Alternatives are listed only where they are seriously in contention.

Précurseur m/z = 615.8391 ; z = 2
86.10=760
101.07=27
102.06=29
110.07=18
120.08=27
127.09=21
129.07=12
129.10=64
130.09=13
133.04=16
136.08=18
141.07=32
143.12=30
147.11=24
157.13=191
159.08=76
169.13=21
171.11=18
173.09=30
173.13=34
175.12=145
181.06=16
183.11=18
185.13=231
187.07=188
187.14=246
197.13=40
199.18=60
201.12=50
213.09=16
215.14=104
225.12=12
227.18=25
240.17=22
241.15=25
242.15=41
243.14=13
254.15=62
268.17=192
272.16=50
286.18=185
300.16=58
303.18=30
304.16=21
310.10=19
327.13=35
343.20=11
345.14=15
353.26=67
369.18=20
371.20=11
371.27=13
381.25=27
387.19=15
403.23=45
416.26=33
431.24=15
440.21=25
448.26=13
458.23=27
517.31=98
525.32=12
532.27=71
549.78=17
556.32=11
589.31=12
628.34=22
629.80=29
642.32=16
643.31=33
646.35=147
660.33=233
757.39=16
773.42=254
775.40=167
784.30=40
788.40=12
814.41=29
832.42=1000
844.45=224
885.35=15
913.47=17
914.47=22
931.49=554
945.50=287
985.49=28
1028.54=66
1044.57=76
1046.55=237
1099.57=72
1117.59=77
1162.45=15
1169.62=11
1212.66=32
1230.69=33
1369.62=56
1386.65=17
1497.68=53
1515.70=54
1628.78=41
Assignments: y1 +R (175.12), y2 +Q (303.18), y3 +L (416.26), y4 +T (517.31), y5 +E (646.35), y6 +E (775.40), y7 +G (832.42), y8 +L (945.50), y9 +T (1046.55), y10 +A (1117.59), b2 +LA (185.13), b3 +T (286.18), y5-18 (628.34), y6-18 (757.39), y7-18 (814.41), y9-18 (1028.54), y10-18 (1099.57), b3-18 (268.17), b4-18 (381.25), a2 (157.13), LG-28 internal (143.12), GE-28 internal (159.08), LG internal (171.11), AT internal (173.09), GE internal (187.07), TL-28 internal (187.14), TL-18 internal (197.13), TL internal (215.14), LQ internal (242.15), TLG-18 internal (254.15), TLG internal (272.16), LGE internal (300.16), immonium L/I (86.10), immonium Q (101.07), immonium E (102.06)
Match: LATLGEETLQR
Match probability: 99%
PTMs: none; Calculated monoisotopic mass: 1229.6616 Da; Matched intensity: 63%; Backbone bonds with an ion: 10 of 10; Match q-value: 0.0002; Precursor neutral mass: 1229.664 Da

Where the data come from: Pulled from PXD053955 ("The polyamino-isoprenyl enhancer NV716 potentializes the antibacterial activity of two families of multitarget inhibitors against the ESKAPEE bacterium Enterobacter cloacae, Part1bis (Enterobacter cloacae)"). The specimen is from Enterobacter cloacae. Cells treated overnight with probe plus NV716 were bead-lysed, clicked to desthiobiotin-PEG3-azide and enriched on streptavidin. Proteins ran briefly into a NuPAGE gel and were trypsin digested. LC-MS/MS ran on a Q Exactive Plus with HCD, label-free quantification. Sample details: strain: ATCC 23355; material: cell lysate; extract: streptavidin enrichment of click-labelled proteins. Digestion: trypsin. Spectrometer: Q Exactive Plus. Fragment m/z values are singly charged equivalents where a charge could be assigned, and as recorded otherwise.